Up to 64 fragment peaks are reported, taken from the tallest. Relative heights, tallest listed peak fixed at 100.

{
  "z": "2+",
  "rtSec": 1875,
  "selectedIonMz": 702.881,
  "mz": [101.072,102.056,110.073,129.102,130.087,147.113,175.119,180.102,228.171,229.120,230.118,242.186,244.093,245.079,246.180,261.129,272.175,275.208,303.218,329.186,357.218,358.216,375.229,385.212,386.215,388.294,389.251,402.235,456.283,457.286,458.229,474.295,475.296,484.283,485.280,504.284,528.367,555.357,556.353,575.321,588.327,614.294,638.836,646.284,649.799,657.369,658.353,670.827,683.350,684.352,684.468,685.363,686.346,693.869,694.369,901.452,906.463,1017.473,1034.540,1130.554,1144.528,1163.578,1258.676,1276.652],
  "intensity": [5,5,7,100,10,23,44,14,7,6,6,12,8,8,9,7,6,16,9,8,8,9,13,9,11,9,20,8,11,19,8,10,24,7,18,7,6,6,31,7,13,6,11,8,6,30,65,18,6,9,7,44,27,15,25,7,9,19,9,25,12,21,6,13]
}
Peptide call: KLEQC(+71.04)NTELKK, probability 70%
Measured neutral mass: 1403.747 Da
Assigned peaks:
- Imm-Q, 101.072
- Imm-E, 102.056
- y1-H2O, 129.102
- y1-NH3, 130.087
- y1, 147.113
- b2, 242.186
- y2, 275.208
- y3, 388.294
- internal NTEL, 458.229
- y10²⁺, 638.836
- prec-H2O²⁺, 693.869
- prec-NH3²⁺, 694.369
- y7, 906.463
- b8, 1017.473
- y8, 1034.540
- b9, 1130.554
- y9, 1163.578
- y10, 1276.652

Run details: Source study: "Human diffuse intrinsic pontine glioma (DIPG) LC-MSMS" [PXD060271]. The sample is from Homo sapiens. Conditions of this sample: material: cells; extract: anti-Flag immunoprecipitation. Digest: trypsin. Spectra were acquired by HCD fragmentation; the instrument was Q Exactive HF.